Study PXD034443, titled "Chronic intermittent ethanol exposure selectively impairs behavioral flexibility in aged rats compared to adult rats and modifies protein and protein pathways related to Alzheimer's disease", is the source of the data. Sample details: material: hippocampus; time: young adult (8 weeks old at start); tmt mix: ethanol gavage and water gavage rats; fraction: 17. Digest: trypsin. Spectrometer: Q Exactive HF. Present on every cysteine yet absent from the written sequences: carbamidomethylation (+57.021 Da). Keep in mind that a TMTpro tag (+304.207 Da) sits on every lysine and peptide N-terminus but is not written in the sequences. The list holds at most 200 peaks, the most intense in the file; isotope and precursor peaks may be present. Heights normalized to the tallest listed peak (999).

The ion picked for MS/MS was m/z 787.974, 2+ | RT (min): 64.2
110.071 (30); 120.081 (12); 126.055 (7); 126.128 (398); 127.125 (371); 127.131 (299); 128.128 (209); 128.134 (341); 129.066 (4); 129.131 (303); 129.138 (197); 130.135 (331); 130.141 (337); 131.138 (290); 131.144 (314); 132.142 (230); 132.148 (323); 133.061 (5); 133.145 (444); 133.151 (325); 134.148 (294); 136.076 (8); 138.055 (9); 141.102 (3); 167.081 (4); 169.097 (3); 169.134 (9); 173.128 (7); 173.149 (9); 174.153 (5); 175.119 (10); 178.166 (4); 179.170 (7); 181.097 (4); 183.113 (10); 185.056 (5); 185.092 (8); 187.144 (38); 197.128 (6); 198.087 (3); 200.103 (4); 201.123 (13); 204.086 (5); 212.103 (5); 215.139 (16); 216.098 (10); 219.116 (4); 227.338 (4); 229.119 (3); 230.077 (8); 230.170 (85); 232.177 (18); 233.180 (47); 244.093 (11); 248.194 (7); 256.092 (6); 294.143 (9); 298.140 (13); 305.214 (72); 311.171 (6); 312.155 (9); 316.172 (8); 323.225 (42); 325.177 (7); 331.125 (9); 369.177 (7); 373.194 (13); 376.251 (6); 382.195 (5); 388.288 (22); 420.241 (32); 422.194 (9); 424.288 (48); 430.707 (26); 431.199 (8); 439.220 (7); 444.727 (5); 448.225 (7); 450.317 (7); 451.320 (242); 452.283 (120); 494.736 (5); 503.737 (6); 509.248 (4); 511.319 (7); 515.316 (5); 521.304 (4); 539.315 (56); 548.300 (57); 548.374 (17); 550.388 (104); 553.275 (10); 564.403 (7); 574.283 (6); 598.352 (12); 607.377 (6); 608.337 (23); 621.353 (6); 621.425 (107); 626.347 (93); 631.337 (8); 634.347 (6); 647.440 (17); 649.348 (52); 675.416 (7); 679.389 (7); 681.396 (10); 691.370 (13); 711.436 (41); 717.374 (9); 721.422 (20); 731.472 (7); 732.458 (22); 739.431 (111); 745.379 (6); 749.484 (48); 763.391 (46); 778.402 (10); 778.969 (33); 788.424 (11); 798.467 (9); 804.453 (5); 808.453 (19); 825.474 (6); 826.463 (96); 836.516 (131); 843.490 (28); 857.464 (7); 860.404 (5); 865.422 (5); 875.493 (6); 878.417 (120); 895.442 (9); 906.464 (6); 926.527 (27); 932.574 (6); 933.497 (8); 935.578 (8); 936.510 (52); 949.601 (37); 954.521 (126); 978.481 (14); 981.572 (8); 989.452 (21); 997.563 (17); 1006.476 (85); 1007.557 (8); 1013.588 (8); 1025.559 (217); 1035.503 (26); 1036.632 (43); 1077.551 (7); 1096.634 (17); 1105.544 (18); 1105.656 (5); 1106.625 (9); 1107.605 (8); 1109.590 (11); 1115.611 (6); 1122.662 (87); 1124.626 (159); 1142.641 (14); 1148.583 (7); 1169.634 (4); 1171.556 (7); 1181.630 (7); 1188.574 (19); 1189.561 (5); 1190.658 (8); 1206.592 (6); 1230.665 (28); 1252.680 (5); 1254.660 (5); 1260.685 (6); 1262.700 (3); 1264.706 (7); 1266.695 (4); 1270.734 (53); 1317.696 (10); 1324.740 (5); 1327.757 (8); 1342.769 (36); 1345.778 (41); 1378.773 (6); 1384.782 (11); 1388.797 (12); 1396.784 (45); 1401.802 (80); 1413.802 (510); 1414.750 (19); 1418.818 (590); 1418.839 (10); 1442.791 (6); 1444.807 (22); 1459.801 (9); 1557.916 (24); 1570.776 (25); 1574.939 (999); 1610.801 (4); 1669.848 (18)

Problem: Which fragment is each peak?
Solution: 451.320 (y1), 550.388 (y2), 621.425 (y3), 749.484 (y4), 836.516 (y5), 949.601 (y6), 1036.632 (y7), 452.283 (b1), 539.315 (b2), 626.347 (b3), 739.431 (b4), 826.463 (b5), 954.521 (b6), 1025.559 (b7), 1124.626 (b8), 731.472 (y4-H2O), 732.458 (y4-NH3), 932.574 (y6-NH3), 1105.656 (y8-H2O), 521.304 (b2-H2O), 608.337 (b3-H2O), 721.422 (b4-H2O), 808.453 (b5-H2O), 936.510 (b6-H2O), 1007.557 (b7-H2O), 1106.625 (b8-H2O), 1107.605 (b8-NH3), 424.288 (a1), 511.319 (a2), 598.352 (a3), 711.436 (a4), 798.467 (a5), 926.527 (a6), 997.563 (a7), 1096.634 (a8), 778.969 (precursor-H2O++), 1574.939 (precursor), 120.081 (immonium F), 305.214 (whole tag), 126.128 (reporter), 127.125 (reporter), 127.131 (reporter), 128.128 (reporter), 128.134 (reporter), 129.131 (reporter), 129.138 (reporter), 130.135 (reporter), 130.141 (reporter), 131.138 (reporter), 131.144 (reporter), 132.142 (reporter), 132.148 (reporter), 133.145 (reporter), 133.151 (reporter), 134.148 (reporter)

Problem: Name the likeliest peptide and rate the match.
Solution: FSSLSQAVK
Confidence: 99%
Other possibilities: nothing close